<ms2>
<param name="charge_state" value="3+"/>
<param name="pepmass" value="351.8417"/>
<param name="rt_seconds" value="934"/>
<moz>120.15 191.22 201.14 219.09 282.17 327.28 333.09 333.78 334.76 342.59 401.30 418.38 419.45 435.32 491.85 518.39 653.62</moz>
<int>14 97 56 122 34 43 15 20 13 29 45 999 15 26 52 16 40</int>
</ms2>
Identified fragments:
401.30,y3+
418.38,y6++
491.85,y7++
219.09,b2+
327.28,b5++
191.22,a2+
120.15,imm(F)
Sequences that fit: {"AFYRDPER": "90%"}
Formula: C47H68N14O14
Calculated monoisotopic mass: 1052.5039 Da
Error: -0.6 ppm
Backbone bonds with an ion: 3 of 7
Stretches of unproven order: Y3-D5, P6-R8

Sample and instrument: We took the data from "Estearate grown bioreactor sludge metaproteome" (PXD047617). Sample details: organism: bioreactor sludge metagenome; material: anaerobic bioreactor sludge; extract: SDS-PAGE gel fraction, trypsin digest; method: nanoLC-MS/MS, LTQ-Orbitrap. The protein sample was treated with trypsin for digestion. Ion dissociation was performed by CID. MS2 resolution: low (0.5 m/z tolerance).